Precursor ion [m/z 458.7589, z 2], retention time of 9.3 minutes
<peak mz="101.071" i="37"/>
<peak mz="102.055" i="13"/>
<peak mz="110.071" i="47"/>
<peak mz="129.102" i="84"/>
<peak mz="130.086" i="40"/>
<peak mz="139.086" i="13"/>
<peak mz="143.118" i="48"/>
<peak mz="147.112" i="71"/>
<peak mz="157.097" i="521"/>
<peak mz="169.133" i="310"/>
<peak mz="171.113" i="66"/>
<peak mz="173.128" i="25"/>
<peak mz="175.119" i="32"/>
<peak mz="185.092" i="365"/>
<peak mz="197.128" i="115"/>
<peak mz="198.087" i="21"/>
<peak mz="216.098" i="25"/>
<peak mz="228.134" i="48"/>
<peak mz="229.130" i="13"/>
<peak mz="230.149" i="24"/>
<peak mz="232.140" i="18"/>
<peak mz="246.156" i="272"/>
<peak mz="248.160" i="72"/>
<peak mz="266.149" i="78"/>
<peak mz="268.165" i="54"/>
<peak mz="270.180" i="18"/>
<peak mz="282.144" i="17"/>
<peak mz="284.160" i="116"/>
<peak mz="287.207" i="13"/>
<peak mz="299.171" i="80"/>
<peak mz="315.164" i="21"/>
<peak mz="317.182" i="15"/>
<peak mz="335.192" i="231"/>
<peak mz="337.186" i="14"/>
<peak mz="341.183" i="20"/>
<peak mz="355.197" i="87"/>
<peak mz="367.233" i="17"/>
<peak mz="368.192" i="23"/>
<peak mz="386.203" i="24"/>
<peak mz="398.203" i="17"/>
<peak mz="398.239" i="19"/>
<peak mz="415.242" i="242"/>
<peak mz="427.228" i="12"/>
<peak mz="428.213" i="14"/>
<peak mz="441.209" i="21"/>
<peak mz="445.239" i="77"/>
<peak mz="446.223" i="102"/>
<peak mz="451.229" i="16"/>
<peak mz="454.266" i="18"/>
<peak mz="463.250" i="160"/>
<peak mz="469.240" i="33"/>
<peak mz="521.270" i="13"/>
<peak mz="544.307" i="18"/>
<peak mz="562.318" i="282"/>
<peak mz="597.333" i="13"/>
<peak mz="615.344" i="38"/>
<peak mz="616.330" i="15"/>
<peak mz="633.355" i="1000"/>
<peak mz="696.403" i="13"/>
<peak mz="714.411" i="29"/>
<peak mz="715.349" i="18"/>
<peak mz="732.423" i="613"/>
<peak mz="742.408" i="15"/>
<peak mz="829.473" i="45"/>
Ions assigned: y_6 (633.36), y_7 (732.42), a_2 (157.10), b_2 (185.09), internal PV-CO (169.13), y_5 (562.32), y_8++ (415.24), y_3 (335.19), y_4 (463.25), b_3 (284.16), internal PV (197.13), y_4-NH3 (446.22), b_4 (355.20), y_1-H2O (129.10), internal AVQ (299.17), b_3-H2O (266.15), y_4-H2O (445.24), y_2 (248.16), y_1 (147.11), internal VA (171.11), internal PVA (268.17), internal VA-CO (143.12), internal VQ (228.13), y_8 (829.47), y_1-NH3 (130.09), y_6-H2O (615.34), immonium Q (101.07), y_7-H2O (714.41), internal QS (216.10), y_2-H2O (230.15), internal AVQS (386.20), internal QS-H2O (198.09), internal VQS (315.16), internal VAVQ (398.24), internal VAV (270.18), y_5-H2O (544.31), b_5 (454.27), internal PVAV (367.23), y_6++ (317.18), y_6-NH3 (616.33), b_4-H2O (337.19)
Best candidate: SPVAVQSTK
Chance of being right: 99%
Close rivals: none close
Modifications: none; Theoretical neutral mass: 915.5025 Da; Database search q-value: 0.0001; Source protein: Delta(3,5)-Delta(2,4)-dienoyl-CoA isomerase, mitochondrial (ECH1, Q13011); Protein's organism: Homo sapiens; Neutral mass: 915.503 Da; Order taken from the database: none

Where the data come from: The material is from Homo sapiens. Experimental condition: material: right atrium biopsy; clinical group: mitral valve regurgitation; fraction: 4. Digestion protease: trypsin. Fragmentation by HCD; spectra measured on Q Exactive.